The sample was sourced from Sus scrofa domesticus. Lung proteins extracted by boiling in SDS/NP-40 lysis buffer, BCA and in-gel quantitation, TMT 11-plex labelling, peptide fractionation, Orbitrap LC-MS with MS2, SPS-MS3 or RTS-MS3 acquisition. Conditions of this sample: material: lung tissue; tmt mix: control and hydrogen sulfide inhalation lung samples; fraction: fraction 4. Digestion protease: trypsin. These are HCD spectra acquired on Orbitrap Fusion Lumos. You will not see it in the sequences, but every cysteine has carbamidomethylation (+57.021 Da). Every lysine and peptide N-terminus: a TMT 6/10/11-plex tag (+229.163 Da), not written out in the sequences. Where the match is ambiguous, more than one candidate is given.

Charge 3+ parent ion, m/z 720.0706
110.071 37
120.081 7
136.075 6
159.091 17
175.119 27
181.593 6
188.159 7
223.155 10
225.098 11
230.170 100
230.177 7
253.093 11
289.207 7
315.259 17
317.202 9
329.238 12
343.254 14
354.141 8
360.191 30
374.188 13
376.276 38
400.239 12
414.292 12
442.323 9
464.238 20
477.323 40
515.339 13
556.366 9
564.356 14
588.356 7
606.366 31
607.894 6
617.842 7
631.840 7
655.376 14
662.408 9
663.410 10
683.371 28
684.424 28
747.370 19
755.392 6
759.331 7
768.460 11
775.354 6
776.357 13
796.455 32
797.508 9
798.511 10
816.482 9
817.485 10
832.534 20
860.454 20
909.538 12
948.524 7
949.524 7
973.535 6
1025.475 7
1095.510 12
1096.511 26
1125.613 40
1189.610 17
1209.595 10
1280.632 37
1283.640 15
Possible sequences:
1. SM(+15.99)PWILTDHILETK (confidence 98%)
PTMs: oxidation on M2 | Monoisotopic mass: 2157.1910 Da | Mass error: -0.5 ppm | Matched intensity: 50% | Bonds covered: 10 of 13 | Observed mass: 2157.190 Da | Cleavage: one end was not made by the enzyme | Order not fixed by the main ion series: P3-W4, T7-D8
Fragment matches: 376.276 = y1, 477.323 = y2, 606.366 = y3, 832.534 = y5, 317.202 = b1, 464.238 = b2, 747.370 = b4, 860.454 = b5, 973.535 = b6, 1189.610 = b8, 588.356 = y3-H2O, 400.239 = b2-CH4SO, 683.371 = b4-CH4SO, 796.455 = b5-CH4SO, 909.538 = b6-CH4SO, 1125.613 = b8-CH4SO, 289.207 = a1, 354.141 = TDH internal, 110.071 = H immonium, 159.091 = W immonium, 230.170 = cleaved tag